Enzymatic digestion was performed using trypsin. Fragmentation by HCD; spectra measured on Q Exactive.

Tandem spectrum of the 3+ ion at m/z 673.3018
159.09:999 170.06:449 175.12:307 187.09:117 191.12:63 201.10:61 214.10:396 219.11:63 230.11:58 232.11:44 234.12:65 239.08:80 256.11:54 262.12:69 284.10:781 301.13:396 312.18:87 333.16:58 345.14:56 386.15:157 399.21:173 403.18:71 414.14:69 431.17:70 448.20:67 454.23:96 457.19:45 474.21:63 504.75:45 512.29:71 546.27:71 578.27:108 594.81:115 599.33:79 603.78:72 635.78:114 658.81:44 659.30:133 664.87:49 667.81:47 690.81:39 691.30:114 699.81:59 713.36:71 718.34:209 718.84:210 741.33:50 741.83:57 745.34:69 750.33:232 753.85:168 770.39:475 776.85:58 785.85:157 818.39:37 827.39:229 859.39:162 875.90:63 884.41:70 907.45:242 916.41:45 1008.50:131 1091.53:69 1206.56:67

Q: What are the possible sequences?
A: WNFATQDM[Oxidation]THGNSLSHR, probability 99%

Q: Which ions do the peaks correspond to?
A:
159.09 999 immonium W
170.06 449 n/a
175.12 307 y(1)
187.09 117 n/a
191.12 63 int FA-CO
201.10 61 n/a
214.10 396 n/a
219.11 63 int FA
230.11 58 int TQ
232.11 44 n/a
234.12 65 int NF-CO
239.08 80 n/a
256.11 54 n/a
262.12 69 int NF
284.10 781 b(2)-NH3
301.13 396 b(2)
312.18 87 y(2)
333.16 58 int NFA
345.14 56 int TQD
386.15 157 int M[Oxidation]TH
399.21 173 y(3)
403.18 71 n/a
414.14 69 n/a
431.17 70 b(3)-NH3
448.20 67 b(3)
454.23 96 y(8)++
457.19 45 n/a
474.21 63 n/a
504.75 45 y(9)++
512.29 71 y(4)
546.27 71 y(10)-CH4SO++
578.27 108 y(10)++
594.81 115 n/a
599.33 79 y(5)
603.78 72 y(11)-CH4SO++
635.78 114 y(11)++
658.81 44 n/a
659.30 133 n/a
664.87 49 n/a
667.81 47 y(12)-CH4SO++
690.81 39 y(12)-H2O++
691.30 114 y(12)-NH3++
699.81 59 y(12)++
713.36 71 y(6)
718.34 209 y(13)-CH4SO++
718.84 210 y(13)-CH4SO++ isotope
741.33 50 y(13)-H2O++
741.83 57 y(13)-NH3++
745.34 69 n/a
750.33 232 y(13)++
753.85 168 y(14)-CH4SO++
770.39 475 y(7)
776.85 58 y(14)-H2O++
785.85 157 y(14)++
818.39 37 n/a
827.39 229 y(15)-CH4SO++
859.39 162 y(15)++
875.90 63 n/a
884.41 70 y(16)-CH4SO++
907.45 242 y(8)
916.41 45 y(16)++
1008.50 131 y(9)
1091.53 69 y(10)-CH4SO
1206.56 67 y(11)-CH4SO

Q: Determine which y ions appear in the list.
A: y1, y2, y3, y4, y5, y6, y7, y8, y9, y10, y11, y12, y13, y14, y15 and y16.

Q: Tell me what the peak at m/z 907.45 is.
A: m/z 907.45, ion y(8), the last 8 residues (HGNSLSHR), charge 1+.

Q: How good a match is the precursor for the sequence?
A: theoretical_mz=673.3026; error=-1.2 ppm.